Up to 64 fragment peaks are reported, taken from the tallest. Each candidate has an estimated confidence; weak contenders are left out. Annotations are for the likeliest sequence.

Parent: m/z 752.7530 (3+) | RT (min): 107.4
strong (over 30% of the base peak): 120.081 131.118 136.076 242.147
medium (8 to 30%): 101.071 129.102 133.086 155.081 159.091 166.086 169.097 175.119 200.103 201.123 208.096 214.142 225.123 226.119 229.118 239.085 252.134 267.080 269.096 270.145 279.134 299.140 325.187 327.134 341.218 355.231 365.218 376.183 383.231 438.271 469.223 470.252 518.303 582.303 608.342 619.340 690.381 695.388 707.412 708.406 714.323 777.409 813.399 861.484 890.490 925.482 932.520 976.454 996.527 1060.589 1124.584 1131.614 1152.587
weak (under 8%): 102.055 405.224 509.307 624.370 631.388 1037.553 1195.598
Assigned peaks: [(175.119, "y1+"), (469.223, "y3+"), (582.303, "y4+"), (695.388, "y5+"), (925.482, "y7+"), (996.527, "y8+"), (1124.584, "y9+"), (1195.598, "y10+"), (242.147, "b2+"), (624.370, "b6+"), (405.224, "y3-CH4SO+"), (631.388, "y5-CH4SO+"), (861.484, "y7-CH4SO+"), (932.520, "y8-CH4SO+"), (1131.614, "y10-CH4SO+"), (225.123, "b2-NH3+"), (101.071, "imm(Q)"), (102.055, "imm(E)"), (120.081, "imm(F)")]
Candidates:
* LQPATLPQVLAQATEILFM[Oxidation]R | 99%
PTMs: oxidation on M19; Formula: C102H170N26O29S; Calculated mass: 2255.2348 Da; Intensity explained: 29%; Backbone bonds with an ion: 10 of 19; Species: Drosophila melanogaster

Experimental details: Sample origin: Drosophila melanogaster. Peptides were generated by digestion with trypsin. MS2 spectra: HCD, acquired on Q Exactive.